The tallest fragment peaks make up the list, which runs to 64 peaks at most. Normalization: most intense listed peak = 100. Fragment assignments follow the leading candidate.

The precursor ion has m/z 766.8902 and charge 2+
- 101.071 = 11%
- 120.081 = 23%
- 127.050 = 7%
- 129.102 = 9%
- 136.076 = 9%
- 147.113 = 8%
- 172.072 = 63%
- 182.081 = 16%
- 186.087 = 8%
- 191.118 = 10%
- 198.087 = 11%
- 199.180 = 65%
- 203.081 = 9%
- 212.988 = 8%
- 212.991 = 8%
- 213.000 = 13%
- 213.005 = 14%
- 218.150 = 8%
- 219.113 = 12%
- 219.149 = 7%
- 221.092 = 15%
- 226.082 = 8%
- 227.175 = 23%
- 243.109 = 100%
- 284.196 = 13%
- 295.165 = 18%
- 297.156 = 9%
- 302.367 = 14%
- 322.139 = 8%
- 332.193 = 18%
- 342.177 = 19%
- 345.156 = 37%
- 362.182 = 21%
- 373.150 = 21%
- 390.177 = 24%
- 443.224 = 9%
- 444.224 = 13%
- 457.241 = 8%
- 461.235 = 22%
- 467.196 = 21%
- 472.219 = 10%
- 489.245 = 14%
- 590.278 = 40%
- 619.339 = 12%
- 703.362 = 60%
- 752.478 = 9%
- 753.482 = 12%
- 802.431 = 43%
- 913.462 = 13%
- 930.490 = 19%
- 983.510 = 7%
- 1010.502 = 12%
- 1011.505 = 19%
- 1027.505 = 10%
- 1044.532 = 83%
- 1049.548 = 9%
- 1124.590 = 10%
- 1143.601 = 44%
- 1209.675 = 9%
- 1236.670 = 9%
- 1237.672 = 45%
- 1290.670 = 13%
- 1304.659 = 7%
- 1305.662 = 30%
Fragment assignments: 147.113 = y1 | 218.150 = y2 | 332.193 = y3 | 461.235 = y4 | 590.278 = y5 | 703.362 = y6 | 802.431 = y7 | 930.490 = y8 | 1044.532 = y9 | 1143.601 = y10 | 1290.670 = y11 | 172.072 = b2 | 243.109 = b3 | 390.177 = b4 | 489.245 = b5 | 129.102 = y1-H2O | 443.224 = y4-H2O | 913.462 = y8-NH3 | 1027.505 = y9-NH3 | 226.082 = b3-NH3 | 373.150 = b4-NH3 | 472.219 = b5-NH3 | 362.182 = a4 | 186.087 = internal NA | 191.118 = internal AF-CO | 219.113 = internal AF | 342.177 = internal VNQ | 101.071 = imm. Q | 120.081 = imm. F
Putative IDs:
1. GNAFVNQVIEENAK | 99%
PTMs: none
Chemical formula: C66H105N19O23
Calculated monoisotopic mass: 1531.7631 Da
Explained intensity: 58%
Precursor neutral mass: 1531.766 Da
Order not fixed by the main ion series: G1-N2

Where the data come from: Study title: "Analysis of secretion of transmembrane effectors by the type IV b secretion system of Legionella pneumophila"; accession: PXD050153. The biological material was derived from Legionella pneumophila. Sucrose gradient membrane fractionation into 12 fractions, optional 8 M urea extraction, SDS-PAGE, in-gel trypsin/chymotrypsin digestion; Easy-nLC 1200 reversed phase 57 or 87 min gradient, Q Exactive HF data-dependent HCD. Proteolysis: trypsin. Fragmentation technique: HCD.